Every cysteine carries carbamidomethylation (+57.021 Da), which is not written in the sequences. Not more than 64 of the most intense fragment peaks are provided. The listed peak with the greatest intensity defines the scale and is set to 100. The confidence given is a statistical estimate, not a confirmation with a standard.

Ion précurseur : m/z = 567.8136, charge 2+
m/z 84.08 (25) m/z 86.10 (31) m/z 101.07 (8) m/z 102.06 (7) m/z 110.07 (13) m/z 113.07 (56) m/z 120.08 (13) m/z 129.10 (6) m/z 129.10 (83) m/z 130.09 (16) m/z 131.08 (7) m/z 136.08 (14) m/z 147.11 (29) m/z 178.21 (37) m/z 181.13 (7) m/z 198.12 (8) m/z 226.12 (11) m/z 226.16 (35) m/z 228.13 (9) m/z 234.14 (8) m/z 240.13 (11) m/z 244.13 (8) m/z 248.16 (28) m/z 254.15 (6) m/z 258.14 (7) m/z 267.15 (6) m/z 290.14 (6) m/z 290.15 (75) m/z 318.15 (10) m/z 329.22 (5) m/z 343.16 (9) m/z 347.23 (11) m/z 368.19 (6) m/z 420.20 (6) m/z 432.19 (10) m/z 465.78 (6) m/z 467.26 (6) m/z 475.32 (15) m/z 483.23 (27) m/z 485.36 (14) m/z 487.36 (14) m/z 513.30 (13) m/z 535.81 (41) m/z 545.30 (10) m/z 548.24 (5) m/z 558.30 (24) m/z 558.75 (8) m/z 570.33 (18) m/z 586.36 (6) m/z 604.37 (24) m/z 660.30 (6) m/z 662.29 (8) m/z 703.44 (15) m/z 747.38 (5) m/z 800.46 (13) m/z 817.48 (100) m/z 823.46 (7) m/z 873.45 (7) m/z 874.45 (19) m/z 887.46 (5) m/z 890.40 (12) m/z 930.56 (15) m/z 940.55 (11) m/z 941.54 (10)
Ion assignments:
Imm-K-NH3	84.08
Imm-L/I	86.10
Imm-E	102.06
y1-H2O	129.10
y1-NH3	130.09
y1	147.11
y2	234.14
b2-CH4SO	254.15
a2	290.15
b2	318.15
b3-CH4SO	368.19
b3	432.19
precursor-CH4SO(2+)	535.81
y6	703.44
y7-NH3	800.46
y7	817.48
Rank 1: [+42.0106]-KM[+15.9949]NEKIVSK (confidence 0.95)
Modifications: acetylation on the N-terminus and oxidation on M2
Residues the ladder does not order: K1-M2, E4-V7

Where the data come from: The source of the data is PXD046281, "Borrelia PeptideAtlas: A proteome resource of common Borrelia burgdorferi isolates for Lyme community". The origin of the sample is Borreliella burgdorferi.